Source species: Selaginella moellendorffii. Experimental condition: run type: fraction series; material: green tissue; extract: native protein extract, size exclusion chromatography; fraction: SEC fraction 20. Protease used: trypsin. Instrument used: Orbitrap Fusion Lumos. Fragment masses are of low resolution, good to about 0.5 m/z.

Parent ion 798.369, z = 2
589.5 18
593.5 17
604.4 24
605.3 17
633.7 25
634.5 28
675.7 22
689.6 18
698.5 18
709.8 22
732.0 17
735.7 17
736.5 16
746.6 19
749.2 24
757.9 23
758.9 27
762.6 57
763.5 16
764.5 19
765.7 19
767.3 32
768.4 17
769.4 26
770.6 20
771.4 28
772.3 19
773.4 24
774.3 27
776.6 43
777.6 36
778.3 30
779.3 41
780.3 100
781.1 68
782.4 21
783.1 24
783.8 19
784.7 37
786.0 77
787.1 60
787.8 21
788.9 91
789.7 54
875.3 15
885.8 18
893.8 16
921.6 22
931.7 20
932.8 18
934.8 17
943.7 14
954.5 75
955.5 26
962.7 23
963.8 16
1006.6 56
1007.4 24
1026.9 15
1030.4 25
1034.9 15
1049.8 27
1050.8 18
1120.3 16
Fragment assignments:
m/z 604.4: y5+
m/z 675.7: y6+ +A
m/z 762.6: y7+ +S
m/z 962.7: y9+ +SL
m/z 634.5: b6+
m/z 921.6: b9+ +SLS
m/z 1049.8: y10+ or b11+
m/z 763.5: y7+ M+1
m/z 963.8: y9+ M+1
ID: SLGW[+31.9898]ASSLSAGENER
Match confidence: uncertain, 40%
Not ruled out: anything else - uncertain, 60%
Measured neutral mass: 1594.723 Da